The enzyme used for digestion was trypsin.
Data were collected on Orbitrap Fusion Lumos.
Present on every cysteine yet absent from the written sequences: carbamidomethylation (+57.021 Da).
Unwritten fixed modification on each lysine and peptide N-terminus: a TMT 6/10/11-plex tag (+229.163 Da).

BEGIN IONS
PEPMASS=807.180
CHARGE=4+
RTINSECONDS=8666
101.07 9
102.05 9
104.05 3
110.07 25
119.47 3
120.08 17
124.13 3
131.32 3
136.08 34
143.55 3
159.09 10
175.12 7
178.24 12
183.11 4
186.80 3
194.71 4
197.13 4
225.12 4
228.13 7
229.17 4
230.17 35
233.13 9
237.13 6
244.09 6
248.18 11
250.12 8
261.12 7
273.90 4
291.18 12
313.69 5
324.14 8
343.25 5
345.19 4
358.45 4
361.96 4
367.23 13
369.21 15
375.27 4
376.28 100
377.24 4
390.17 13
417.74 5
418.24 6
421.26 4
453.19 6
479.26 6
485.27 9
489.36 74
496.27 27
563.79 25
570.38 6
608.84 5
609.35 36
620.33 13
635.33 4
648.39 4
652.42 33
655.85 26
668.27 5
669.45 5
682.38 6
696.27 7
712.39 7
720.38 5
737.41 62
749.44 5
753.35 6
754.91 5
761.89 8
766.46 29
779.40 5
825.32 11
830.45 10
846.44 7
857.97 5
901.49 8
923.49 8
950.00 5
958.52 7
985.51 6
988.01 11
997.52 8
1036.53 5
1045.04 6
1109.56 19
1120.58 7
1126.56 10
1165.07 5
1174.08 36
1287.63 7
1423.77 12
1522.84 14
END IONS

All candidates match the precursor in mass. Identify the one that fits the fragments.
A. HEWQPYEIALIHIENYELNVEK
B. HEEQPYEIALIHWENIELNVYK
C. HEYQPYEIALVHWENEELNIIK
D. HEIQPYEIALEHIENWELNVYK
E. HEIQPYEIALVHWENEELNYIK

Result: E, HEIQPYEIALVHWENEELNYIK. How many b and y ions match? 3 for A, 4 for B, 4 for C, 15 for D and 25 for E.

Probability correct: 0.99
Fragment annotation: 376.28: y1 | 489.36: y2 | 652.42: y3 | 766.46: y4 | 367.23: b1 | 496.27: b2 | 609.35: b3 | 737.41: b4 | 369.21: b4++ | 417.74: b5++ | 997.52: b6 | 1126.56: b7 | 563.79: b7++ | 620.33: b8++ | 655.85: b9++ | 1423.77: b10 | 712.39: b10++ | 1522.84: b11 | 830.45: b12++ | 923.49: b13++ | 988.01: b14++ | 1045.04: b15++ | 1109.56: b16++ | 1174.08: b17++ | 1287.63: b19++ | 749.44: y4-NH3 | 950.00: y13-NH3++ | 985.51: y14-NH3++ | 720.38: b4-NH3 | 1036.53: b15-NH3++ | 1165.07: b17-H2O++ | 228.13: LN internal | 233.13: PY-CO internal | 237.13: VH internal | 244.09: EN internal | 261.12: PY internal | 324.14: HW internal | 390.17: PYE internal | 421.26: ALVH internal | 453.19: HWE internal | 101.07: imm. Q | 102.05: imm. E | 110.07: imm. H | 136.08: imm. Y | 159.09: imm. W | 230.17: cleaved tag